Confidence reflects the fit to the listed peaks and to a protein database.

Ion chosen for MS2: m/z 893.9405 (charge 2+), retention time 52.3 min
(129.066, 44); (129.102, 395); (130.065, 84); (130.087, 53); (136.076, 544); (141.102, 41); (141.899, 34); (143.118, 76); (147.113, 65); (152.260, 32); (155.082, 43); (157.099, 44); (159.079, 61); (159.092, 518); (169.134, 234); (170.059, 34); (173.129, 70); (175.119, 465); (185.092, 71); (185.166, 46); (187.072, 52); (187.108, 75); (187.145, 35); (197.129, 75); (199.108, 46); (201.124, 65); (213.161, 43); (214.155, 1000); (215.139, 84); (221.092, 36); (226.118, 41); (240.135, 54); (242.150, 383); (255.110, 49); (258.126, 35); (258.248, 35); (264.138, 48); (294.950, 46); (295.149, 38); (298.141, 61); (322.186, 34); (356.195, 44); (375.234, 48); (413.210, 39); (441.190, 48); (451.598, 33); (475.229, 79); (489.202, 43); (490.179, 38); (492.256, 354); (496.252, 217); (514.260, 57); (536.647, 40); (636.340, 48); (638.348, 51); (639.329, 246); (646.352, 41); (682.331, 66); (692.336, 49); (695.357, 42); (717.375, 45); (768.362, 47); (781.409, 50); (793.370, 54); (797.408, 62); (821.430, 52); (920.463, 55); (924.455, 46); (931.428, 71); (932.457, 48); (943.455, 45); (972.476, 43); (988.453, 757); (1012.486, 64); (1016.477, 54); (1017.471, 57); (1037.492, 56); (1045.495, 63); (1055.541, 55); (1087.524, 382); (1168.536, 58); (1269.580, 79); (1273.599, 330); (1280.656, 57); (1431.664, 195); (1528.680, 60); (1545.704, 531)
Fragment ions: 175.119 y1, 492.256 y4, 639.329 y5, 768.362 y6, 931.428 y7, 988.453 y8, 1087.524 y9, 1273.599 y10, 1431.664 y12, 1545.704 y13, 129.066 b1, 242.150 b2, 356.195 b3, 413.210 b4, 514.260 b5, 475.229 y4-NH3, 1528.680 y13-NH3, 496.252 b5-H2O, 682.331 b6-H2O, 781.409 b7-H2O, 214.155 a2, 129.102 VG-CO internal, 155.082 PG internal, 157.099 VG internal, 221.092 GY internal, 136.076 imm(Y), 159.092 imm(W)
Assignment: [+57.0215]-AINGTWVGYEFPGYR (confidence 75%)
Measured neutral mass: 1785.866 Da

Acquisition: Organism of origin: Homo sapiens. Conditions of this sample: material: lens fiber cells; extract: urea-insoluble fraction; lens region: cortex. The digestion used trypsin. Precursors were fragmented using HCD; instrument: Q Exactive.